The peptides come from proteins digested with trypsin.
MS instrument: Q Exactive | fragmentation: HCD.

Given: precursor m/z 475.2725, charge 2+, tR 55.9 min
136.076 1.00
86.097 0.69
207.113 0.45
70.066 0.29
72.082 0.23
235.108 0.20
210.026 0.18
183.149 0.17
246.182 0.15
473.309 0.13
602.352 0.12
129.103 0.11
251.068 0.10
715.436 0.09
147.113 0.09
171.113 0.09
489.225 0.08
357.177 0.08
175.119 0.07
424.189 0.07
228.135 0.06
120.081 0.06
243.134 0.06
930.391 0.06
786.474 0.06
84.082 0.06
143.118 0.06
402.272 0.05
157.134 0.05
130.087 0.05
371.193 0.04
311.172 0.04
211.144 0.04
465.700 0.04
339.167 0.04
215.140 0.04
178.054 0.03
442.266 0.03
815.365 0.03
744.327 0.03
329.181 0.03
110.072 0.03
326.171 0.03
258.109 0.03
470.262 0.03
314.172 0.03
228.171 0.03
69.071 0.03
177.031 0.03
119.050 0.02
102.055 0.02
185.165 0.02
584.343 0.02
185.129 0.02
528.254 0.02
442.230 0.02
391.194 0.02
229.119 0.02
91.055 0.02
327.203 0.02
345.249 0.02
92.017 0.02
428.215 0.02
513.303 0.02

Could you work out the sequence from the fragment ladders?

The neutral mass is 948.530 Da for the 2+ precursor at m/z 475.2725.

For the y series, read from the C-terminus and start from water plus a proton (19.018):
y1 147.113: +128.095 = K
y2 246.182: +99.069 = V
y3 345.249: +99.067 = V
y4 402.272: +57.023 = G
y5 473.309: +71.037 = A
y6 602.352: +129.043 = E
y7 715.436: +113.084 = L/I
y8 786.474: +71.038 = A
From the last y ion up to MH+: 163.06 = Y

The matched peptide reads YAIEAGVVK and has a calculated mass of 948.528 Da. The ladders do not distinguish L from I.

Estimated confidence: 0.99
Assigned peaks:
immonium Y 136.076
immonium L/I 86.097
a2 207.113
immonium V 72.082
b2 235.108
y2 246.182
y5 473.309
y6 602.352
y1-H2O 129.103
y7 715.436
y1 147.113
int(EAGV) 357.177
int(AGV) 228.135
int(IE) 243.134
y8 786.474
immonium K-NH3 84.082
y4 402.272
int(AI-CO) 157.134
y1-NH3 130.087
int(IEAG) 371.193
int(IE-CO) 215.140
int(EAG) 258.109
int(AIE) 314.172
y2-H2O 228.171
immonium E 102.055
y6-H2O 584.343
int(AI) 185.129
int(AGVV) 327.203
y3 345.249